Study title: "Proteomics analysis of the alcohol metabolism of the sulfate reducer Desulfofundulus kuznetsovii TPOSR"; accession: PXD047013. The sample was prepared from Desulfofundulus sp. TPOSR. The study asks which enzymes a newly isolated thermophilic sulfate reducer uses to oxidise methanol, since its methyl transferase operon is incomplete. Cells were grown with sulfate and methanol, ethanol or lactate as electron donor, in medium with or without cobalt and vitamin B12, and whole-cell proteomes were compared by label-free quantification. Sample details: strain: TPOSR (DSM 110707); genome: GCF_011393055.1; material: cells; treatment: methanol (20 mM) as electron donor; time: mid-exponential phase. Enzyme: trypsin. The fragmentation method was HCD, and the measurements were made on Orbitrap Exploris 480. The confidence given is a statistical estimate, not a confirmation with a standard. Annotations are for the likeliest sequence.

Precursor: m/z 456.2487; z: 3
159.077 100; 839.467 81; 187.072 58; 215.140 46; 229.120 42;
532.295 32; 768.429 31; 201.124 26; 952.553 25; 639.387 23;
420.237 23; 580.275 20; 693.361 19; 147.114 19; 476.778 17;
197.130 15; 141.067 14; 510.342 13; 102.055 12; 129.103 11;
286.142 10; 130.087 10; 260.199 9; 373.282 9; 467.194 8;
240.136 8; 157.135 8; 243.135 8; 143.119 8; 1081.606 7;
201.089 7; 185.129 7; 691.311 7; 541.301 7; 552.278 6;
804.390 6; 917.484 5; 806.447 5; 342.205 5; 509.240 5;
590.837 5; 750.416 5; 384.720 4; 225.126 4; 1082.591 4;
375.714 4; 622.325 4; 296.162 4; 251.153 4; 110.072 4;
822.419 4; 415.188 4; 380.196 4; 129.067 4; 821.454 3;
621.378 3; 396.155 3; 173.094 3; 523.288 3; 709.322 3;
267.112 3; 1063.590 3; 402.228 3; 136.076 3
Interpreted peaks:
m/z 147.114: y1
m/z 260.199: y2
m/z 373.282: y3
m/z 510.342: y4
m/z 639.387: y5
m/z 768.429: y6
m/z 384.720: y6(2+)
m/z 839.467: y7
m/z 420.237: y7(2+)
m/z 952.553: y8
m/z 476.778: y8(2+)
m/z 541.301: y9(2+)
m/z 590.837: y10(2+)
m/z 187.072: b2
m/z 286.142: b3
m/z 415.188: b4
m/z 129.103: y1-H2O
m/z 130.087: y1-NH3
m/z 621.378: y5-H2O
m/z 750.416: y6-H2O
m/z 375.714: y6-H2O(2+)
m/z 821.454: y7-H2O
m/z 1063.590: y9-H2O
m/z 532.295: y9-H2O(2+)
m/z 159.077: a2
m/z 157.135: internal IA-CO
m/z 173.094: internal AE-CO
m/z 185.129: internal IA
m/z 201.089: internal AE
m/z 201.124: internal VE-CO
m/z 215.140: internal EI-CO
m/z 225.126: internal EI-H2O
m/z 229.120: internal VE
m/z 243.135: internal EI
m/z 251.153: internal HL
m/z 267.112: internal EH
m/z 342.205: internal VEI
m/z 380.196: internal EHL
m/z 396.155: internal EEH
m/z 467.194: internal AEEH
m/z 509.240: internal EEHL
m/z 102.055: imm E
m/z 110.072: imm H
Candidate sequences:
- DAVEIAEEHLLK (0.99)
Mods: none; Molecular formula: C60H99N15O21; Monoisotopic mass: 1365.7140 Da; Mass error: +7.5 ppm; Cleavages seen: 10 of 11; Specificity: one end was not made by the enzyme